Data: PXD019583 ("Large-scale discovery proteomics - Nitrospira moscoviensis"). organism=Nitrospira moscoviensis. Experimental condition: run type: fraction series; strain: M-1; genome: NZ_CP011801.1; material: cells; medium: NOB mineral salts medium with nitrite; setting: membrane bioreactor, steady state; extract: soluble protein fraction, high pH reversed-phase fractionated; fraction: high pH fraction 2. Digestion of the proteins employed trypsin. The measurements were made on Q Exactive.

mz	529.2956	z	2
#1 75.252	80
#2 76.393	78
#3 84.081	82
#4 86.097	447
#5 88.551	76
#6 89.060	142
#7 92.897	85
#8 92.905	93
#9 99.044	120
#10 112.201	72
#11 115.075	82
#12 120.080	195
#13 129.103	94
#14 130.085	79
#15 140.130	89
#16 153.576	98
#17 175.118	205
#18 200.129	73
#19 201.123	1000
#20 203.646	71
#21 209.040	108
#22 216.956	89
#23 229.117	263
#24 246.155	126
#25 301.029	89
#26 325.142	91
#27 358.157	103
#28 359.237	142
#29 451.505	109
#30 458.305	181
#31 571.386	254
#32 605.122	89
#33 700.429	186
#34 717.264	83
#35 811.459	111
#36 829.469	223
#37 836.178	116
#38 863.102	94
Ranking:
#1 DLEEIVLAR 0.99
Modified residues: none | Elemental formula: C46H80N12O16 | Explained intensity: 57% | Bonds covered: 7 of 8 | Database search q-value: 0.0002 | Protein: Formyltetrahydrofolate deformylase (purU, A0A0K2G6V3) | Taxon: Nitrospira moscoviensis
Assignments:
- Imm-L/I, 86.097
- y1, 175.118
- a2, 201.123
- b2, 229.117
- y2, 246.155
- b3, 358.157
- y3, 359.237
- y4, 458.305
- y5, 571.386
- y6, 700.429
- y7-H2O, 811.459
- y7, 829.469